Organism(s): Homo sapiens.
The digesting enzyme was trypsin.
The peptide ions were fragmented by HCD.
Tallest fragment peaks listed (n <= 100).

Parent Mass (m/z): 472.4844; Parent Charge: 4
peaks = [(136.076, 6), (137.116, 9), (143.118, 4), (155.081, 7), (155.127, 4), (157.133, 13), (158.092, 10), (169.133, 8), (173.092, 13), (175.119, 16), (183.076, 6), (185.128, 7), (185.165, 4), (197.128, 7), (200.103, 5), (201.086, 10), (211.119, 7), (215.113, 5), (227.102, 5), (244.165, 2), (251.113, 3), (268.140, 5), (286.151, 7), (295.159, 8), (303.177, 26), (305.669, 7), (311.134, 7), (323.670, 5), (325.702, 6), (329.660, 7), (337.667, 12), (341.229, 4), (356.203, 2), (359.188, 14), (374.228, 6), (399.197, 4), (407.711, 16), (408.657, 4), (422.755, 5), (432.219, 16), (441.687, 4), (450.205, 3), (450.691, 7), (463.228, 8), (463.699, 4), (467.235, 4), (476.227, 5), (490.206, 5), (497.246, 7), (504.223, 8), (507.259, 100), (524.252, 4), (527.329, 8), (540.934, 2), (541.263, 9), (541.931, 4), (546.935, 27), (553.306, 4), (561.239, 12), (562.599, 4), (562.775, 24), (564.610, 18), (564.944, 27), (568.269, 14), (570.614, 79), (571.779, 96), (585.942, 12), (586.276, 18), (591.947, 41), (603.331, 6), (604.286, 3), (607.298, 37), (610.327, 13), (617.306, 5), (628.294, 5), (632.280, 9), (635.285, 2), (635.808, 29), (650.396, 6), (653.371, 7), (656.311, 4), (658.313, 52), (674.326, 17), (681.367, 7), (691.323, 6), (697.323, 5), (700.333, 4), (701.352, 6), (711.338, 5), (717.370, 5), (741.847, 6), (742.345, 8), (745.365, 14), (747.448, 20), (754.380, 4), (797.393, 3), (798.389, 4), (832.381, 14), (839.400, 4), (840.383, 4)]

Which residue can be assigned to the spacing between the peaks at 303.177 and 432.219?
With a residue mass of 129.043, glutamate (E) matches the gap of 129.042.

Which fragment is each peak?
175.119 = y1+ +R; 303.177 = y3+ +AG; 432.219 = y4+ +E; 658.313 = y6+ +PE; 329.660 = y6++; 407.711 = y7++ +R; 507.259 = y9++ +AQ; 571.779 = y10++ +E; 607.298 = y11++ +A; 635.808 = y12++ +G; 700.333 = y13++ +E; 568.269 = y15+++ +RM[Oxidation]; 591.947 = y16+++ +A; 185.128 = b2+ +LA; 341.229 = b3+ +R; 617.306 = b5+ +M[Oxidation]E; 674.326 = b6+ +G; 337.667 = b6++; 745.365 = b7+ +A; 158.092 = y1-NH3+; 215.113 = y2-NH3+; 286.151 = y3-NH3+; 797.393 = y7-NH3+; 399.197 = y7-NH3++; 463.228 = y8-NH3++; 562.775 = y10-H2O++; 691.323 = y13-H2O++; 553.306 = b5-CH4SO+; 610.327 = b6-CH4SO+; 656.311 = b6-H2O+; 681.367 = b7-CH4SO+; 157.133 = a2+; 717.370 = a7+; 173.092 = int AE-CO; 183.076 = int AE-H2O; 200.103 = int AQ; 201.086 = int AE; 227.102 = int PE; 356.203 = int AQR; 490.206 = int RM[Oxidation]EG; 504.223 = int ARM[Oxidation]E

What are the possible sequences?
#1 LARM[Oxidation]EGAEAQRPEEAGR, high, 99%